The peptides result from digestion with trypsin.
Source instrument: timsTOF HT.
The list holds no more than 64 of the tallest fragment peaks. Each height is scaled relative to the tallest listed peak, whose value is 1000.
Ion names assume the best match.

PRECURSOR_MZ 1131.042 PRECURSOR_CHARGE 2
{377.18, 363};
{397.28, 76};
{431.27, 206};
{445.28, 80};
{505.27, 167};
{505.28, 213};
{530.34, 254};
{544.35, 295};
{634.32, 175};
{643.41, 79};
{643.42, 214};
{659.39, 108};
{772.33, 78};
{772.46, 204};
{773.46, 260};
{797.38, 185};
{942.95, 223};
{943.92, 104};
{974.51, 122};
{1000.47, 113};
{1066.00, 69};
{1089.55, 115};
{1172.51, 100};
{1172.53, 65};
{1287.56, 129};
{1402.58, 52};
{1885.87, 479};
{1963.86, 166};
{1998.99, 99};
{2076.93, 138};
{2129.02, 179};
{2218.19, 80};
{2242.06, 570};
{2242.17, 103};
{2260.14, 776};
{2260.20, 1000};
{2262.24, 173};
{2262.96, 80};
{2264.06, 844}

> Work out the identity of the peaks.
[(377.18, "y_3 +PFN"), (505.28, "y_4 +K"), (634.32, "y_5 +E"), (797.38, "y_6 +Y"), (1172.53, "y_9 +PDY"), (1287.56, "y_10 +D"), (1402.58, "y_11 +D"), (1963.86, "y_16"), (2076.93, "y_17 +L"), (445.28, "b_4"), (544.35, "b_5 +V"), (643.42, "b_6 +V"), (772.46, "b_7 +E"), (974.51, "b_9 +SD"), (1089.55, "b_10 +D"), (942.95, "b_16 2+"), (2129.02, "b_18 +PF"), (1066.00, "y_18-NH3 2+")]

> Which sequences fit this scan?
IALFVVESDDPDYYEKPFN [99%]

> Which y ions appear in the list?
y3, y4, y5, y6, y9, y10, y11, y16 and y17.

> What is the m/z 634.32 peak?
The ion y_5 accounts for m/z 634.32: the last 5 residues (EKPFN), charge 1+.

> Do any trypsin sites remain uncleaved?
No missed sites.